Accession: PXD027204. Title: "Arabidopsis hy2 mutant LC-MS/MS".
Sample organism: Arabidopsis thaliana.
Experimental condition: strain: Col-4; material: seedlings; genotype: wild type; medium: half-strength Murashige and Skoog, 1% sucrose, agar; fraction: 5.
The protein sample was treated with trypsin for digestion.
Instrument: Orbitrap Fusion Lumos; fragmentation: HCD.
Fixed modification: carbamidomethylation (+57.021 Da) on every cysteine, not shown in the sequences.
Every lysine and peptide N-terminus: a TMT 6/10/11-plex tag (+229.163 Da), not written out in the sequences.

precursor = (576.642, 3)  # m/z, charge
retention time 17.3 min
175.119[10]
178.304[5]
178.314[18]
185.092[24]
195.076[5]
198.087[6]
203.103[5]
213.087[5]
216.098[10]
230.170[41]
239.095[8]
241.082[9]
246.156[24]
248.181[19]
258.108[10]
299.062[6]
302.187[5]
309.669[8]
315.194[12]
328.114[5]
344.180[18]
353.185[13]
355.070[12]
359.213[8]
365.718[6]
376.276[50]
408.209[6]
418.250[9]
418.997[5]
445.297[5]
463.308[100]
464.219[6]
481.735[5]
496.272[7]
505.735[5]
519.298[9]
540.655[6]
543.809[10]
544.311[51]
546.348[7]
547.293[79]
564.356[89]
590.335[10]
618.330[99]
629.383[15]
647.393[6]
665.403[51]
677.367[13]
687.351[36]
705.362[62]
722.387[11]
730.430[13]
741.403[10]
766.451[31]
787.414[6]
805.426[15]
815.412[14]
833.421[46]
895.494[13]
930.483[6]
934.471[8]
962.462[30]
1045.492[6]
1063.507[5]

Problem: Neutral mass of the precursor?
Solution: That works out to 1726.904 Da: (m/z − 1.00728) × 3.

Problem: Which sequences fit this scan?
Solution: STEASQETTTSK
Conf.: 0.99

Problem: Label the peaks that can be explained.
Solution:
| m/z | ion |
|---|---|
| 463.308 | y2 |
| 618.330 | b4 |
| 564.356 | y3 |
| 547.293 | b3 |
| 705.362 | b5 |
| 665.403 | y4 |
| 376.276 | y1 |
| 833.421 | b6 |
| 230.170 | cleaved tag |
| 687.351 | b5-H2O |
| 766.451 | y5 |
| 962.462 | b7 |
| 185.092 | int TT-H2O |
| 805.426 | a6 |
| 815.412 | b6-H2O |
| 677.367 | a5 |
| 895.494 | y6 |
| 216.098 | int SQ |
| 590.335 | a4 |
| 258.108 | int QE |
| 418.250 | b2 |
| 519.298 | a3 |
| 934.471 | a7 |
| 546.348 | y3-H2O |
| 647.393 | y4-H2O |
| 198.087 | int SQ-H2O |
| 1045.492 | b8-H2O |
| 203.103 | int TT |
| 1063.507 | b8 |
| 445.297 | y2-H2O |

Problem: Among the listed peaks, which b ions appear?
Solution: b2, b3, b4, b5, b6, b7 and b8.

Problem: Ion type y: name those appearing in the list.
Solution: y1, y2, y3, y4, y5 and y6.

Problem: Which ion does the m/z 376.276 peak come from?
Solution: Identity of m/z 376.276: y1 - the last residue (K), charge 1+.